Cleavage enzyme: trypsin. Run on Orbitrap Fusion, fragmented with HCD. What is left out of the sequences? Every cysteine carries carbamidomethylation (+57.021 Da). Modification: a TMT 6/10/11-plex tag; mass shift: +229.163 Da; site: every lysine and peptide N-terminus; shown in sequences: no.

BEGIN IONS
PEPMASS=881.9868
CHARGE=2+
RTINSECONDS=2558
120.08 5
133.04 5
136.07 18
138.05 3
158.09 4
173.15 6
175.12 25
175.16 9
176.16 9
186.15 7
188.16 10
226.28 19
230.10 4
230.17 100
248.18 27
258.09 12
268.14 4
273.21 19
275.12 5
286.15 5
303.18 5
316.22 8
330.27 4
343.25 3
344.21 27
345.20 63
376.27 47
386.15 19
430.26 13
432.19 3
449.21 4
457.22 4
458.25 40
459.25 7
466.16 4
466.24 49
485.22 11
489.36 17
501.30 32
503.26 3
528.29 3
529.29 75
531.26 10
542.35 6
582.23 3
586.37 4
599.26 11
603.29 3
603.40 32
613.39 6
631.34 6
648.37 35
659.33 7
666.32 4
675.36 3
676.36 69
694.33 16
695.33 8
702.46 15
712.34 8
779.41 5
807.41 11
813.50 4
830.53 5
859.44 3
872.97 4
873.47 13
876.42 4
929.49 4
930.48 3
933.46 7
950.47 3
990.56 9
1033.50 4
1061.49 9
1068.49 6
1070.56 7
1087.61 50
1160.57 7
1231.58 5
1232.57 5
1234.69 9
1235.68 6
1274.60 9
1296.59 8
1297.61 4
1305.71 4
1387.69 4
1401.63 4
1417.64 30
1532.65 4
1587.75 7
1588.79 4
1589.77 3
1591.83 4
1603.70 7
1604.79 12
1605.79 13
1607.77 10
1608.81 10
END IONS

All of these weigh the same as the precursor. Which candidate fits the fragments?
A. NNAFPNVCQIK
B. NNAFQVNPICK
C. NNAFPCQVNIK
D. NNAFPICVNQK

C
A count of matched b and y ions gives 12 for A, 9 for B, 17 for C and 10 for D.

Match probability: 0.99
Fragment matches:
376.27,y1
489.36,y2
603.40,y3
702.46,y4
830.53,y5
990.56,y6
1087.61,y7
1234.69,y8
1305.71,y9
344.21,b1
458.25,b2
529.29,b3
676.36,b4
1061.49,b7
1160.57,b8
1274.60,b9
1387.69,b10
586.37,y3-NH3
813.50,y5-NH3
659.33,b4-NH3
316.22,a1
430.26,a2
501.30,a3
648.37,a4
1033.50,a7
873.47,parent-NH3++
230.10,internal-PC-CO
258.09,internal-PC
386.15,internal-PCQ
485.22,internal-PCQV
599.26,internal-PCQVN
712.34,internal-PCQVNI
120.08,imm F
133.04,imm C(cam)
230.17,cleaved tag